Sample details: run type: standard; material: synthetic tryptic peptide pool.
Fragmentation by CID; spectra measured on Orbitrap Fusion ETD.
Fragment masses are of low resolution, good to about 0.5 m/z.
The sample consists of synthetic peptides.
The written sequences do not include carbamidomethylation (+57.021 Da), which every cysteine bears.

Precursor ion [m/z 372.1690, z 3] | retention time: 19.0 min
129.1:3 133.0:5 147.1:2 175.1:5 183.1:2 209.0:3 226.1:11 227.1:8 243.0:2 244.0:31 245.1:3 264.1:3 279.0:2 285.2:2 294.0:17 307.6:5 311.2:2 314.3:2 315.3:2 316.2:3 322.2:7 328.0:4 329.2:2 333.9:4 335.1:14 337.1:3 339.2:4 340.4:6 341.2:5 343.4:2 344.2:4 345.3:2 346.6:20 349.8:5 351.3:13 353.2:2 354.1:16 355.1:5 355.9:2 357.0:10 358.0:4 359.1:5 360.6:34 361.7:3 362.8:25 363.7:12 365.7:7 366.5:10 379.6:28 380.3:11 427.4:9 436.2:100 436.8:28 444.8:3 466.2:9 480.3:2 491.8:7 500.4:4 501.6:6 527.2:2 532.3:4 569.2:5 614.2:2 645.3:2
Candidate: NELGSSFHSH (prob. 55%); DQLGSSFHSH (prob. 35%)
Different peptides fit this precursor.
Peaks accounted for, assuming the first: 243.0 y2; 380.3 y3; 527.2 y4; 614.2 y5; 351.3 y6^2; 379.6 y7^2; 436.2 y8^2; 244.0 b2; 357.0 b3; 427.4 y8-H2O^2; 226.1 b2-H2O; 329.2 a3; 366.5 p-H2O^3